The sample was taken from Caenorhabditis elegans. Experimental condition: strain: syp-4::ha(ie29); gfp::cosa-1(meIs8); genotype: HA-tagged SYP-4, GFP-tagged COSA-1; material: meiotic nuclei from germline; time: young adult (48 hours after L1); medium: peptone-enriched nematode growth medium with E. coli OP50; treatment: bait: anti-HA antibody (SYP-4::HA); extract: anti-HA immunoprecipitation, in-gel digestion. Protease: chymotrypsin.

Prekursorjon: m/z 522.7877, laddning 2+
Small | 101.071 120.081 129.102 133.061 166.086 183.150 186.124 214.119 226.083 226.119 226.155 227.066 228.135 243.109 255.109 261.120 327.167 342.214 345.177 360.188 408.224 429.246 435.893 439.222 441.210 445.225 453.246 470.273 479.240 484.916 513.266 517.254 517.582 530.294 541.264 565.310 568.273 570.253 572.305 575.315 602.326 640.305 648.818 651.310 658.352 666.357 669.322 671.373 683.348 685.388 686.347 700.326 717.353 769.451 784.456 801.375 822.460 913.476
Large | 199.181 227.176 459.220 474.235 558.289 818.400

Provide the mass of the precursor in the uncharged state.
Evaluating 2 × (m/z − 1.00728) gives 1043.561 Da.

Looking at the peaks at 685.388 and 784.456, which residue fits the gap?
The gap is 99.068, which matches valine (V), residue mass 99.068.

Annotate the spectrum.
  133.061 y1
  261.120 y2
  360.188 y3
  474.235 y4
  602.326 y5
  717.353 y6
  818.400 y7
  227.176 b2
  685.388 b6
  784.456 b7
  243.109 y2-H2O
  700.326 y6-NH3
  801.375 y7-NH3
  913.476 y8-H2O
  199.181 a2
  186.124 internal NV-CO
  214.119 internal NV
  228.135 internal VQ
  327.167 internal TDK-H2O
  342.214 internal KNV
  345.177 internal TDK
  459.220 internal TDKN
  470.273 internal KNVQ
  101.071 Imm-Q

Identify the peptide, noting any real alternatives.
LITDKNVQN
Confidence in the match: secure

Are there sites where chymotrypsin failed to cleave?
Uncut after L1; total 1.

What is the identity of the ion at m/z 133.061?
m/z 133.061 is identified as y1, representing the last residue (N), charge 1+.

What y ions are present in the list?
y1, y2, y3, y4, y5, y6 and y7.

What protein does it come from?
Hydroxyacid-oxoacid transhydrogenase, mitochondrial (hphd-1, Q9U2M4), residues 75 to 83.